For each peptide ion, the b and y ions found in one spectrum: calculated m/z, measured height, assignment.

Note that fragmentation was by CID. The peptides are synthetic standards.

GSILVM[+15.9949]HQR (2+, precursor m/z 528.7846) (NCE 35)
(175.119 6) [y1]  (258.145 20) [b3]  (303.178 34) [y2]  (343.674 17) [y5²⁺]  (371.229 23) [b4]
(400.216 63) [y6²⁺]  (440.236 40) [y3]  (441.729 9) [b8²⁺]  (456.758 40) [y7²⁺]  (470.297 14) [b5]
(500.274 9) [y8²⁺]  (587.272 83) [y4]  (617.333 6) [b6]  (686.340 100) [y5]  (754.392 23) [b7]
(799.424 46) [y6]  (882.450 11) [b8]

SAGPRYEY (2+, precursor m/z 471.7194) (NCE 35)
(159.076 16) [b2]  (182.081 29) [y1]  (216.098 6) [b3]  (311.124 2) [y2]  (364.174 5) [y5²⁺]
(381.182 9) [b7²⁺]  (392.685 100) [y6²⁺]  (428.203 8) [y7²⁺]  (632.315 6) [b6]  (727.341 16) [y5]
(761.358 64) [b7]  (784.362 68) [y6]

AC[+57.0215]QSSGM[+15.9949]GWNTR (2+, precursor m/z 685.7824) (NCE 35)
(232.075 18) [b2]  (276.167 21) [y2]  (360.134 13) [b3]  (390.210 72) [y3]  (447.166 18) [b4]
(534.198 10) [b5]  (570.249 90) [y10²⁺]  (576.289 18) [y4]  (591.219 10) [b6]  (633.310 82) [y5]
(650.264 54) [y11²⁺]  (738.255 21) [b7]  (780.346 23) [y6]  (795.276 5) [b8]  (837.367 74) [y7]
(924.399 97) [y8]  (981.355 38) [b9]  (1011.431 100) [y9]  (1095.398 21) [b10]  (1139.490 51) [y10]
(1196.446 10) [b11]